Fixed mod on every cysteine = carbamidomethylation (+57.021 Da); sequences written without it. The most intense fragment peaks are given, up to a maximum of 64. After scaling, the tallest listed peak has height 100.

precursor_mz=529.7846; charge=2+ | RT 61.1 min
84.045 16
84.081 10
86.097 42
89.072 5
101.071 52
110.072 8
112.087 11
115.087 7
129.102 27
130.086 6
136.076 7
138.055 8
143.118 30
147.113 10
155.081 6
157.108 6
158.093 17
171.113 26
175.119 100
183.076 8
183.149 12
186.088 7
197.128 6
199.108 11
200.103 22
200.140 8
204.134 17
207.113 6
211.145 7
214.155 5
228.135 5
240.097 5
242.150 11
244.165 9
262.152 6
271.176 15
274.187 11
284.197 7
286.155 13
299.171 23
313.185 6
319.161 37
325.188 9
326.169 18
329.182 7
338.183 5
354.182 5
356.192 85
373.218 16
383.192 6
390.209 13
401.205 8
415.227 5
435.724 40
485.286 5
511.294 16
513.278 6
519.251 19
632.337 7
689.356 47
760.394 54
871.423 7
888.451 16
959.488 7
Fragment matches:
| m/z | ion |
|---|---|
| 175.119 | y1 +R |
| 262.152 | y2 +S |
| 390.209 | y3 +Q |
| 519.251 | y4 +E |
| 632.337 | y5 +L |
| 689.356 | y6 +G |
| 760.394 | y7 +A |
| 888.451 | y8 +Q |
| 959.488 | y9 +A |
| 171.113 | b2 +VA |
| 299.171 | b3 +Q |
| 157.108 | y1-H2O |
| 158.093 | y1-NH3 |
| 871.423 | y8-NH3 |
| 435.724 | y8-H2O²⁺ |
| 143.118 | a2 |
| 271.176 | a3 |
| 200.103 | int(AQ) |
| 242.150 | int(AGL) |
| 84.045 | immonium E-H2O |
| 86.097 | immonium L/I |
| 101.071 | immonium Q |
| 112.087 | immonium R-NH3 |
Match: VAQAGLEQSR, confident, 99%
Theoretical neutral mass: 1057.5516 Da; Share of listed intensity explained: 56%; Backbone bonds with an ion: 9 of 9; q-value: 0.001; Measured neutral mass: 1057.555 Da

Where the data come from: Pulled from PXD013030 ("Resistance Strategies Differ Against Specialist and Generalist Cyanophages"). Recorded for this sample: organism: Synechococcus; treatment: cyanophage infection. The digestion used trypsin. Peptides were fragmented with HCD and the spectra were recorded on Q Exactive.